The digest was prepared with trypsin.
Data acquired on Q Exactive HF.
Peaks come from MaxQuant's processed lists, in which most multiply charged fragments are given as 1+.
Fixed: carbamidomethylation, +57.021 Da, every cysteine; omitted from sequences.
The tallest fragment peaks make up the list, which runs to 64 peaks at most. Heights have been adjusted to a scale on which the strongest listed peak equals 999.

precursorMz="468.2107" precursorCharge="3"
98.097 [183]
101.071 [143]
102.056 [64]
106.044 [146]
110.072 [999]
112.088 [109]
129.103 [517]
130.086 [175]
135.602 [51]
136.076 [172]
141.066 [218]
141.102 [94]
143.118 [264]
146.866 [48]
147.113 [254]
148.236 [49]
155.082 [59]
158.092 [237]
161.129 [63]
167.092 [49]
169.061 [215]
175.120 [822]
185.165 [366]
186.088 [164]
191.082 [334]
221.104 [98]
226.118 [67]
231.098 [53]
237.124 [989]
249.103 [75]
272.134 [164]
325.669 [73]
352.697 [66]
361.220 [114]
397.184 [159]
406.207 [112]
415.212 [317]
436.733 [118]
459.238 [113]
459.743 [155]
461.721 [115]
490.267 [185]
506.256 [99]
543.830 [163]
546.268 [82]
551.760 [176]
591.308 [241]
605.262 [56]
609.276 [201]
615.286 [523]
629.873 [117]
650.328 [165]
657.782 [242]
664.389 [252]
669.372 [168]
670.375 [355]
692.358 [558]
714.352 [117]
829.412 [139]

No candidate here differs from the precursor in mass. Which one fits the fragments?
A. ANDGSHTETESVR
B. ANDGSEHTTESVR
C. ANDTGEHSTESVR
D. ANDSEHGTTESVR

ANDGSEHTTESVR, choice B.

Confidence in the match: very high
Annotated peaks:
102.06: E immonium
110.07: H immonium
112.09: R-NH3 immonium
158.09: a2
169.06: b2-NH3
175.12: y1
186.09: b2
231.10: internal TE
237.12: y4-NH3 2+
361.22: y3
406.21: y7-H2O 2+
415.21: y7 2+
490.27: y4
551.76: y10 2+
591.31: y5
609.28: y11 2+
657.78: y12-NH3 2+
692.36: y6
829.41: y7